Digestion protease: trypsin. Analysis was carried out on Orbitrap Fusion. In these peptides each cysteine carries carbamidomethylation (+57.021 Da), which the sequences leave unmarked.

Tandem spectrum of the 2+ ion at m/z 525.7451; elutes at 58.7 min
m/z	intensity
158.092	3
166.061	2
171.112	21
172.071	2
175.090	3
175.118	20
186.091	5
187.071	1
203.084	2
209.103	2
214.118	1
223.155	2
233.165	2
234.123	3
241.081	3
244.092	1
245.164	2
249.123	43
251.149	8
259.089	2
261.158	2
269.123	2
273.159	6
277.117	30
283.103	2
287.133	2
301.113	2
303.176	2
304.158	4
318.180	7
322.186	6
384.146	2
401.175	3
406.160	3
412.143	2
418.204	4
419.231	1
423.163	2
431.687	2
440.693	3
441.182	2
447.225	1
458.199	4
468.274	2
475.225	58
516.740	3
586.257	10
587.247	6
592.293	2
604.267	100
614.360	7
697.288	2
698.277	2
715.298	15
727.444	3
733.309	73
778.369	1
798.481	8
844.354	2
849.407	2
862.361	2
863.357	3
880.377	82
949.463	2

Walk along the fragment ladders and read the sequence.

Precursor m/z = 525.7451, charge = 2+, neutral mass = 1049.476 Da.

y fragments, read from the C-terminus, starting with one water and one proton (19.018):
y1 175.118: +156.100 = R
y2 304.158: +129.040 = E
y3 418.204: +114.046 = N
y4 475.225: +57.021 = G
y5 604.267: +129.042 = E
y6 733.309: +129.042 = E
y7 880.377: +147.068 = F
Interval from the last y ion to the full peptide (MH+): 170.11 = a gap that fits A + V, or G + L/I (order open)

b ladder (N-terminus first), start = proton (1.007):
b2 171.112: +170.105 = a gap that fits A + V, or G + L/I (order open)
b3 318.180: +147.068 = F
b4 447.225: +129.045 = E

These steps get as far as <170.105>FEEGNER, leaving the gaps open.

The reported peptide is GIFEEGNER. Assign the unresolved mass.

- GI: calculated 170.106, observed 170.105
Total: 1049.478 Da calculated, 1049.476 Da from the precursor.

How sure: high, 99%
Peak identities:
175.118 y1
304.158 y2
418.204 y3
475.225 y4
604.267 y5
733.309 y6
880.377 y7
440.693 y7^2
171.112 b2
318.180 b3
447.225 b4
158.092 y1-17
287.133 y2-17
401.175 y3-17
458.199 y4-17
586.257 y5-18
715.298 y6-18
862.361 y7-18
863.357 y7-17
431.687 y7-18^2
516.740 parent-18^2
172.071 int(GN)
187.071 int(EG)
233.165 int(IF-28)
241.081 int(EE-18)
244.092 int(NE)
249.123 int(FE-28)
259.089 int(EE)
261.158 int(IF)
277.117 int(FE)
283.103 int(EGN-18)
301.113 int(EGN)
406.160 int(FEE)